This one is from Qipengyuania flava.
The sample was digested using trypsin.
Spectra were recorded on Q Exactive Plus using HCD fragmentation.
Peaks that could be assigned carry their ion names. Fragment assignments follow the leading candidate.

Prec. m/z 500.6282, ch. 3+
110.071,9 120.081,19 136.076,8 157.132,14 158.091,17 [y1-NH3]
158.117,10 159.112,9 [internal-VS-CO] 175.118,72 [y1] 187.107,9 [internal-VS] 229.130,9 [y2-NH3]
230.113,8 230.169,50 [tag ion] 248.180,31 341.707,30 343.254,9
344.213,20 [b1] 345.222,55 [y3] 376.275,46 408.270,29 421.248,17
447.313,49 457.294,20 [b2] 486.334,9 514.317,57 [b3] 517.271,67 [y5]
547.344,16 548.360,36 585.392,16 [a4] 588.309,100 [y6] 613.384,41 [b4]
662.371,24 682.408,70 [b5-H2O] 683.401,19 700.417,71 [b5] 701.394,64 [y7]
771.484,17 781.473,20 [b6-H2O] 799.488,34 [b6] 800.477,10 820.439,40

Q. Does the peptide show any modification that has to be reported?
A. Yes, the peptide has a TMT 6/10/11-plex tag on the N-terminus.

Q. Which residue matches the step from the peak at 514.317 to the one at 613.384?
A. Difference 99.067, in line with valine (V) (residue mass 99.068).

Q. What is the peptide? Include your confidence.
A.
#1 [TMT6plex]-NLGVSVLAGDVAR (prob. 99%)